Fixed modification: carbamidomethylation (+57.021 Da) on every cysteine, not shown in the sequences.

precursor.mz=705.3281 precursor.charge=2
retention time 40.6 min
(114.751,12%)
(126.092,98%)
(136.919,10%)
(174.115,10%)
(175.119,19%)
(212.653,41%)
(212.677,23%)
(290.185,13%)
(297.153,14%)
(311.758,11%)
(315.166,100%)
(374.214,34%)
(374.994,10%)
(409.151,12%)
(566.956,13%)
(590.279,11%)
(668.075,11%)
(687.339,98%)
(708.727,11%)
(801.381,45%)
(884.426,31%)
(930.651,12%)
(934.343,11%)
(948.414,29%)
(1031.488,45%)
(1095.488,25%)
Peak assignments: [(175.119, "y1 +R"), (374.214, "y3 +QA"), (687.339, "y6 +PTD"), (801.381, "y7 +N"), (948.414, "y8 +M[+15.9949]"), (1095.488, "y9 +F"), (315.166, "b3 +SGK[+42.0106]"), (1031.488, "y9-CH4SO"), (297.153, "b3-H2O"), (409.151, "int(FM[+15.9949]N)"), (126.092, "K(ac)-NH3 immonium")]
Call: SGK[+42.0106]FM[+15.9949]NPTDQAR
Match confidence: fairly confident, 95%
Monoisotopic mass: 1408.6405 Da
Mass error: +0.8 ppm
Matched intensity: 69%
Protein: WW domain-binding protein 11 (Wbp11, Q923D5)
Protein positions: 11-22
Protein's organism: Mus musculus
Neutral mass: 1408.642 Da
Order not shown by the fragments: S1-K3, P7-D9, Q10-A11

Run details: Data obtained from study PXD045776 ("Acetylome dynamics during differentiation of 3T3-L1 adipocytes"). The sample material stems from Mus musculus. Conditions of this sample: strain: 3T3-L1; material: differentiating adipocyte cells; extract: acetyl-lysine peptide immunoaffinity enrichment. Proteins were cut into peptides with trypsin. The peptides were measured on Q Exactive HF.